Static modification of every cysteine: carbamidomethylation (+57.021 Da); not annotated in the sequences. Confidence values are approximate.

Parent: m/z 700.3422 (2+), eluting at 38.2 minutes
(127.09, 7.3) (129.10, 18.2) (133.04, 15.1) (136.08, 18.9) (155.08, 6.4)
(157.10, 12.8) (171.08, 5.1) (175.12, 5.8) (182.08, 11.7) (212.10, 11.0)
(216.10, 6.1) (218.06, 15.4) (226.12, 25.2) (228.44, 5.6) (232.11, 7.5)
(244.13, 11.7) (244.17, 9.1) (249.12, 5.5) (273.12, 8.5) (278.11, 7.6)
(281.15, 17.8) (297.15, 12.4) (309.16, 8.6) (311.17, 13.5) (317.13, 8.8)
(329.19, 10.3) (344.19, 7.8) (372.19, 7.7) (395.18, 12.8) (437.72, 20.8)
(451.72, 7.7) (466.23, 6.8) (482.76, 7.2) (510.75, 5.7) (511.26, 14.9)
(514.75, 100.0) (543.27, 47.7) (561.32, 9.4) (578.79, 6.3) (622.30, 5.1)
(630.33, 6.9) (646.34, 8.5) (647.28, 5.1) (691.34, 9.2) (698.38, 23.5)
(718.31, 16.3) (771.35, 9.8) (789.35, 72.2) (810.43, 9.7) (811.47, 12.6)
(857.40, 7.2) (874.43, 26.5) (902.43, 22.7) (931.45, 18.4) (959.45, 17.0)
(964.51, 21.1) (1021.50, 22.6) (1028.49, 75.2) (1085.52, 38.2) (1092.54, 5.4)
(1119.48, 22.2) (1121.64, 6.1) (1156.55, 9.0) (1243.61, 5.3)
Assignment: GVSAGPGPMGLM[+15.9949]GPR (confidence 0.65) or GVSAGPGPM[+15.9949]GLMGPR (confidence 0.35)
Localization is not certain.
Protein: Collagen alpha-2(I) chain (Col1a2, P02466)
Residues: 91-105
Neutral mass: 1398.670 Da
Fragment ions (first sequence): 175.12 is y1 | 329.19 is y3 | 646.34 is y6 | 874.43 is y8 | 437.72 is y8++ | 931.45 is y9 | 466.23 is y9++ | 1028.49 is y10 | 514.75 is y10++ | 1085.52 is y11 | 543.27 is y11++ | 578.79 is y12++ | 622.30 is y13++ | 157.10 is b2 | 244.13 is b3 | 372.19 is b5 | 810.43 is y8-CH4SO | 857.40 is y8-NH3 | 964.51 is y10-CH4SO | 482.76 is y10-CH4SO++ | 226.12 is b3-H2O | 297.15 is b4-H2O | 129.10 is a2 | 344.19 is a5 | 691.34 is precursor-H2O++ | 127.09 is GP-CO internal | 155.08 is GP internal | 212.10 is GPG internal | 216.10 is SAG internal | 309.16 is GPGP internal

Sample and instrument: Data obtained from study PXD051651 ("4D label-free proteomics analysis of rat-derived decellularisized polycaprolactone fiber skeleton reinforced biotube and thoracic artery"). The sample was obtained from Rattus norvegicus. The study profiles the proteins in two decellularized rat-derived scaffolds to judge their capacity to induce vascular regeneration as vascular grafts. It compares a decellularized polycaprolactone fiber skeleton reinforced biotube with decellularized thoracic artery using label-free proteomics. Sample details: material: decellularized polycaprolactone fiber reinforced biotube. Proteins were subjected to digestion with trypsin. Recorded with HCD fragmentation (instrument: Orbitrap Fusion).